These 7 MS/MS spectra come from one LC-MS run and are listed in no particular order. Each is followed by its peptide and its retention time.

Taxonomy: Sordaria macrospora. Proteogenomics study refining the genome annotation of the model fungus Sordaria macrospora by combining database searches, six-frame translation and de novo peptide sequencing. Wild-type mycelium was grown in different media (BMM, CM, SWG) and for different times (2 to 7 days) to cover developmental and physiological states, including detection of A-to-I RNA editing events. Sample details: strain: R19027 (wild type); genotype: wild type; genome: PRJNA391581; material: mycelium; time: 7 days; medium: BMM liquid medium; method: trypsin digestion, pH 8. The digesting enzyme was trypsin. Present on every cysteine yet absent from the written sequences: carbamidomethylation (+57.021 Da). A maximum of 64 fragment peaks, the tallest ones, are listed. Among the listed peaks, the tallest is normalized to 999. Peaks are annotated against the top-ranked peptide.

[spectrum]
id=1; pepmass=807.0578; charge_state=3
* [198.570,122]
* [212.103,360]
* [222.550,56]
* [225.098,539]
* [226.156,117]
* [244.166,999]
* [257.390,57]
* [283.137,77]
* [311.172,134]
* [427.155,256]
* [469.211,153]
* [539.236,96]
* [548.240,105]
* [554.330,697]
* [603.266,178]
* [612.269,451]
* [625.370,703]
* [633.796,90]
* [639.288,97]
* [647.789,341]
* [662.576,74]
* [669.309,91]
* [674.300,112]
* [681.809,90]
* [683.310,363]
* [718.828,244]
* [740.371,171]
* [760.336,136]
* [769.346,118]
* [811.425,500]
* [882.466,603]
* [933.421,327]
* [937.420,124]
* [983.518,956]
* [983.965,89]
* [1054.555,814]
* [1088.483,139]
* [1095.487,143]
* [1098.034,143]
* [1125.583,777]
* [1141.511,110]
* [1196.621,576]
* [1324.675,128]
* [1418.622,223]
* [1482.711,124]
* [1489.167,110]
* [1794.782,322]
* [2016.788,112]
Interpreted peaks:
* 212.103 = internal PN
* 225.098 = b2
* 226.156 = y2-18
* 244.166 = y2
* 283.137 = internal APN
* 311.172 = internal PNV
* 427.155 = b4
* 469.211 = b9(2+)
* 539.236 = b11-18(2+)
* 548.240 = b11(2+)
* 554.330 = y5
* 603.266 = b12-18(2+)
* 612.269 = b6
* 625.370 = y6
* 639.288 = b13-17(2+)
* 647.789 = b13(2+)
* 674.300 = b14-18(2+)
* 683.310 = b14(2+)
* 718.828 = b15(2+)
* 760.336 = b16-18(2+)
* 769.346 = b16(2+)
* 811.425 = y8
* 882.466 = y9
* 933.421 = b20(2+)
* 937.420 = b9
* 983.518 = y10
* 1054.555 = y11
* 1088.483 = b23(2+)
* 1095.487 = b11
* 1098.034 = y23(2+)
* 1125.583 = y12
* 1196.621 = y13
* 1324.675 = y14
* 1418.622 = b15-18
* 1794.782 = b19
Likeliest peptide: HSSDKGSTHSAQAAATAADAPNVPK (0.99)
tR = 11.1 min

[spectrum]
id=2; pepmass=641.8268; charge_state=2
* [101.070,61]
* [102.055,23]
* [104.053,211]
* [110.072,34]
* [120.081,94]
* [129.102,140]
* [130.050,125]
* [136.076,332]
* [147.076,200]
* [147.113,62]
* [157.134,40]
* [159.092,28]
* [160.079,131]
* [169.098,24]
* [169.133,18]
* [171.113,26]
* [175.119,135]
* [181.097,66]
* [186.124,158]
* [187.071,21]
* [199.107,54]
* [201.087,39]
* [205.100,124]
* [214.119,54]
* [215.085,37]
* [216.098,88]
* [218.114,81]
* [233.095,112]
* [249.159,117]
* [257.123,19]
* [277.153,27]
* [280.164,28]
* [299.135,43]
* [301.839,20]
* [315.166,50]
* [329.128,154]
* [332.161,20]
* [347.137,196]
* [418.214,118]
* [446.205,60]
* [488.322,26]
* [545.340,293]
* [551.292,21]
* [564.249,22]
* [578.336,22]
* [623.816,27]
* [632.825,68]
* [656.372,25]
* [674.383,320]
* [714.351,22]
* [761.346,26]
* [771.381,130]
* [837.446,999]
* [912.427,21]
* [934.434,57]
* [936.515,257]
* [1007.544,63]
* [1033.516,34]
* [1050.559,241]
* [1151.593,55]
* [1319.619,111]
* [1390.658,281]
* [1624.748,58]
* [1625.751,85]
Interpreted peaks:
* 102.055 = immonium E
* 104.053 = immonium M
* 136.076 = immonium Y
* 175.119 = y1
* 186.124 = internal NV-28
* 187.071 = internal EG
* 205.100 = a2
* 214.119 = internal NV
* 215.085 = b2-18
* 216.098 = internal TN
* 233.095 = b2
* 315.166 = internal TNV
* 329.128 = b3-18
* 347.137 = b3
* 418.214 = a4
* 446.205 = b4
* 488.322 = y4
* 545.340 = y5
* 632.825 = p-18(2+)
* 656.372 = y6-18
* 674.383 = y6
* 837.446 = y7
* 936.515 = y8
* 1050.559 = y9
* 1151.593 = y10
Likeliest peptide: MTNVYEGSLIR (0.99)
tR = 43.1 min

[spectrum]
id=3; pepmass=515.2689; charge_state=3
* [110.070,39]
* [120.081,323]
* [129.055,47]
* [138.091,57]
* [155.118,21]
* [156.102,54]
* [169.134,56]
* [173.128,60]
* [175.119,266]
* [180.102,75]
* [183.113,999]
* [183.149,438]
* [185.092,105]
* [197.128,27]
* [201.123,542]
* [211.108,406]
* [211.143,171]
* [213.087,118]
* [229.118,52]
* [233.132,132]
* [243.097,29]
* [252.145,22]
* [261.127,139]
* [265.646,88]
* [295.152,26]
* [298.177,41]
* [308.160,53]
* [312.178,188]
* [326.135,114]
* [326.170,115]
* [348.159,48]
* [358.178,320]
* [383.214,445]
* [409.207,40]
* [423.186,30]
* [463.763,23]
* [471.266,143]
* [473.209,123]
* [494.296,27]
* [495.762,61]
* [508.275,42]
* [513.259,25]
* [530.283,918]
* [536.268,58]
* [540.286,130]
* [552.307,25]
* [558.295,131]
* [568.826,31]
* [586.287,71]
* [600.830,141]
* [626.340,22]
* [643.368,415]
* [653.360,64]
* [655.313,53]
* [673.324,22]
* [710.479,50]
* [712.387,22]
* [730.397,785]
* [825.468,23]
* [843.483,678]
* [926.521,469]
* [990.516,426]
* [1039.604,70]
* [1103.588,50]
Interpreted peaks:
* 110.070 = immonium H
* 120.081 = immonium F
* 175.119 = y1
* 183.149 = internal PI-28
* 185.092 = internal DP-28
* 201.123 = a2
* 211.108 = b2-18
* 211.143 = internal PI
* 213.087 = internal DP
* 229.118 = b2
* 233.132 = internal IM(+15.99)-28
* 261.127 = internal IM(+15.99)
* 265.646 = y4(2+)
* 295.152 = y2-17
* 312.178 = y2
* 326.135 = b3-18
* 326.170 = internal DPI
* 348.159 = internal M(+15.99)LS
* 358.178 = internal PIM(+15.99)
* 383.214 = y3
* 423.186 = b4-18
* 463.763 = y8-64(2+)
* 471.266 = internal PIM(+15.99)L
* 473.209 = internal DPIM(+15.99)
* 495.762 = y8(2+)
* 513.259 = y4-17
* 530.283 = y4
* 536.268 = b5-18
* 552.307 = y9(2+)
* 558.295 = internal PIM(+15.99)LS
* 600.830 = y10(2+)
* 626.340 = y5-17
* 643.368 = y5
* 712.387 = y6-18
* 730.397 = y6
* 825.468 = y7-18
* 843.483 = y7
* 926.521 = y8-64
* 990.516 = y8
* 1039.604 = y9-64
Likeliest peptide: EVDPIM(+15.99)LSIFAHR (0.99)
tR = 67.2 min

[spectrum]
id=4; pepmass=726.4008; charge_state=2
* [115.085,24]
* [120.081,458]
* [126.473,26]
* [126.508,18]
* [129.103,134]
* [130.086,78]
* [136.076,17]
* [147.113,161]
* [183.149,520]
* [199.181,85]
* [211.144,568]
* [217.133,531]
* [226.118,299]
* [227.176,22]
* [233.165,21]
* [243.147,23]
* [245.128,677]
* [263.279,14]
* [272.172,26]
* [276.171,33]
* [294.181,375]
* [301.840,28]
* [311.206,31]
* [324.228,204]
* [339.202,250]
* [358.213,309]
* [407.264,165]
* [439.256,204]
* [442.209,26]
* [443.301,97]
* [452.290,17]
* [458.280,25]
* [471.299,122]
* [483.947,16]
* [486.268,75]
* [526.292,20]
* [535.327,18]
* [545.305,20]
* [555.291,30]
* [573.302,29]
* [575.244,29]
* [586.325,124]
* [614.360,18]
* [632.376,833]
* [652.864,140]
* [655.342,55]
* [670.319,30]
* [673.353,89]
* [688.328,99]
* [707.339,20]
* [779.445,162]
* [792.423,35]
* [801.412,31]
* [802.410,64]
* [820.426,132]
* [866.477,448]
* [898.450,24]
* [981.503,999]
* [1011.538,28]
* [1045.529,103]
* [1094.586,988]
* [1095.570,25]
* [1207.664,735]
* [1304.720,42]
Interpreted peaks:
* 120.081 = immonium F
* 129.103 = y1-18
* 130.086 = y1-17
* 147.113 = y1
* 183.149 = internal PL-28
* 199.181 = internal LL-28
* 211.144 = internal PL
* 217.133 = a2
* 226.118 = internal PQ
* 227.176 = internal LL
* 245.128 = b2
* 276.171 = y2-18
* 294.181 = y2
* 324.228 = internal PLL
* 339.202 = internal PQI
* 358.213 = b3
* 407.264 = y3
* 439.256 = internal PLLD
* 443.301 = a4
* 471.299 = b4
* 486.268 = internal FPQI
* 535.327 = y4
* 586.325 = b5
* 632.376 = y5
* 652.864 = y11(2+)
* 655.342 = b6-18
* 673.353 = b6
* 779.445 = y6
* 792.423 = a7
* 802.410 = b7-18
* 820.426 = b7
* 866.477 = y7
* 981.503 = y8
* 1045.529 = b9
* 1094.586 = y9
* 1207.664 = y10
* 1304.720 = y11
Likeliest peptide: FPLLDSFPQIFK (0.99)
tR = 98.4 min

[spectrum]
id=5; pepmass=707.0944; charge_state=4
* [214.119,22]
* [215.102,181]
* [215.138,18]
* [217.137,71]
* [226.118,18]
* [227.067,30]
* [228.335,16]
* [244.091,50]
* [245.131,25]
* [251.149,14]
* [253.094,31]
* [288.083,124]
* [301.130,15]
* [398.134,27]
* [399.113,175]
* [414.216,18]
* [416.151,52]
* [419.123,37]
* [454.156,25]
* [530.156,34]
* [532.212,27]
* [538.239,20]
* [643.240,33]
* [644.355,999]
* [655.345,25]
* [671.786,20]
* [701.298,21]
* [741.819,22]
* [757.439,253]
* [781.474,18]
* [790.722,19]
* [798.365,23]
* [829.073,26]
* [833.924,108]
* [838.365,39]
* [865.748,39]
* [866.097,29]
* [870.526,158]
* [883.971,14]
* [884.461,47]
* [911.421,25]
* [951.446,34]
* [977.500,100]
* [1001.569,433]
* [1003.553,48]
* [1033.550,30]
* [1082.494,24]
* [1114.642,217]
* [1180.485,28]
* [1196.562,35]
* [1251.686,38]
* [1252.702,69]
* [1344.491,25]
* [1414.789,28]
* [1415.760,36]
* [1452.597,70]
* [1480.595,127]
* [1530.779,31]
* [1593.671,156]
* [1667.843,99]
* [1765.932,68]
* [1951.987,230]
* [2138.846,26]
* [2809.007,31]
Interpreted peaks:
* 215.102 = b2
* 217.137 = internal MI-28
* 226.118 = internal PQ
* 244.091 = internal QD
* 245.131 = internal MI
* 251.149 = internal HL
* 253.094 = internal HD
* 288.083 = internal DGD
* 301.130 = internal YH
* 414.216 = internal YHL
* 419.123 = internal DGDM
* 538.239 = internal WVHD
* 644.355 = y5
* 757.439 = y6
* 833.924 = y13(2+)
* 870.526 = y7
* 1001.569 = y8
* 1082.494 = b18-18(2+)
* 1114.642 = y9
* 1251.686 = y10
* 1414.789 = y11
* 1765.932 = y14
* 1951.987 = y15
Likeliest peptide: DVQDGDMIWVHDYHLMLLPQMLR (0.99)
tR = 96.0 min

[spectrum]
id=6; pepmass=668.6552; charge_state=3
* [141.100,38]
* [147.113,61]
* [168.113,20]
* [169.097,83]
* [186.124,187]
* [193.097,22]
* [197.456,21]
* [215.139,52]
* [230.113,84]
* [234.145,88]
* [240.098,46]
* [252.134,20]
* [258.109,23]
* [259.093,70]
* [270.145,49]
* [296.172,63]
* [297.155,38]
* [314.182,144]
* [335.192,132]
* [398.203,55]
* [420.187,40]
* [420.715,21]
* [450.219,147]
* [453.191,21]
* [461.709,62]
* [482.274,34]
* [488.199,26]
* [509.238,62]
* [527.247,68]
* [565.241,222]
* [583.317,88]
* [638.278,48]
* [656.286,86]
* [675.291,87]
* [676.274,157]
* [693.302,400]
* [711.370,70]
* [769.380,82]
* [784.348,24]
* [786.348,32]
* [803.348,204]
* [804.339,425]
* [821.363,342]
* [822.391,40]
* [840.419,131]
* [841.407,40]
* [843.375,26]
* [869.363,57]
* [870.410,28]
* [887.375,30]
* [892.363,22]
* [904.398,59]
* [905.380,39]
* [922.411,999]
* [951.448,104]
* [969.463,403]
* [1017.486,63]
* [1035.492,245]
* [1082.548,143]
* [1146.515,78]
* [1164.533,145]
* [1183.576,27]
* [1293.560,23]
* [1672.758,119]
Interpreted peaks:
* 147.113 = y1
* 168.113 = b2-18
* 169.097 = b2-17
* 186.124 = b2
* 215.139 = internal LT
* 230.113 = internal TQ
* 234.145 = y2
* 240.098 = internal GAE-18
* 252.134 = internal PAT-18
* 258.109 = internal GAE
* 259.093 = internal EE
* 270.145 = internal PAT
* 296.172 = b3-18
* 297.155 = b3-17
* 314.182 = b3
* 335.192 = y3
* 398.203 = internal QPAT
* 420.715 = b9(2+)
* 450.219 = y4
* 453.191 = y8-17(2+)
* 461.709 = y8(2+)
* 482.274 = b5
* 527.247 = internal PATGAE
* 565.241 = y5
* 583.317 = b6
* 675.291 = y6-18
* 676.274 = y6-17
* 693.302 = y6
* 711.370 = b8
* 803.348 = y7-18
* 804.339 = y7-17
* 821.363 = y7
* 840.419 = b9
* 904.398 = y8-18
* 905.380 = y8-17
* 922.411 = y8
* 951.448 = b10-18
* 969.463 = b10
* 1017.486 = y9-18
* 1035.492 = y9
* 1082.548 = b11
* 1146.515 = y10-18
* 1164.533 = y10
* 1672.758 = y16-18
Likeliest peptide: GKQPATGAEELTQQDDTSK (0.99)
tR = 14.0 min

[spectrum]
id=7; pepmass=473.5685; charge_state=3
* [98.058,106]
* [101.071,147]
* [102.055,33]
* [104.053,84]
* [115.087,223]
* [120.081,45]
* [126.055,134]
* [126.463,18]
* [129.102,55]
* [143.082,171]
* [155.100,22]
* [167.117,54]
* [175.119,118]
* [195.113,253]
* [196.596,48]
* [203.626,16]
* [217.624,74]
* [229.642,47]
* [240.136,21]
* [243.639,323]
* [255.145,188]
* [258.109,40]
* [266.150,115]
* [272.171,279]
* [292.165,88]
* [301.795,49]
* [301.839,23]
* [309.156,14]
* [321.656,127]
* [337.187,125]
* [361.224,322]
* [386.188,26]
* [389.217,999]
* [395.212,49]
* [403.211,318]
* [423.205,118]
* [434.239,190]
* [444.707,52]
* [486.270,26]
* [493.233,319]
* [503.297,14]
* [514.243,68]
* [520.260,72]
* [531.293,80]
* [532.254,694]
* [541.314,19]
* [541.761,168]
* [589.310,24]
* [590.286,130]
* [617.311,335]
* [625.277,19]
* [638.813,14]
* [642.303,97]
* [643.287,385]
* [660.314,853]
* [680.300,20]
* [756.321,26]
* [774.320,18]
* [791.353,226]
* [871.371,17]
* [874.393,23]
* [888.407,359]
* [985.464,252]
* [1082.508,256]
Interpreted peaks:
* 101.071 = immonium Q
* 102.055 = immonium E
* 104.053 = immonium M
* 115.087 = a2
* 143.082 = b2
* 167.117 = internal PP-28
* 175.119 = y1
* 195.113 = internal PP
* 240.136 = b3
* 255.145 = y2-17
* 258.109 = internal QE
* 266.150 = internal APP
* 272.171 = y2
* 292.165 = internal PPP
* 321.656 = y5-18(2+)
* 337.187 = b4
* 386.188 = y3-17
* 389.217 = internal PPPP
* 403.211 = y3
* 423.205 = internal PPPM
* 434.239 = b5
* 444.707 = y7(2+)
* 486.270 = internal PPPPP
* 493.233 = y8(2+)
* 503.297 = a6
* 514.243 = y4-18
* 520.260 = internal PPPPM
* 531.293 = b6
* 532.254 = y4
* 541.761 = y9(2+)
* 590.286 = y10(2+)
* 617.311 = internal PPPPPM
* 638.813 = y11(2+)
* 642.303 = y5-18
* 643.287 = y5-17
* 660.314 = y5
* 774.320 = y6-17
* 791.353 = y6
* 871.371 = y7-17
* 888.407 = y7
* 985.464 = y8
* 1082.508 = y9
Likeliest peptide: AAPPPPPMQEMPR (0.99)
tR = 39.5 min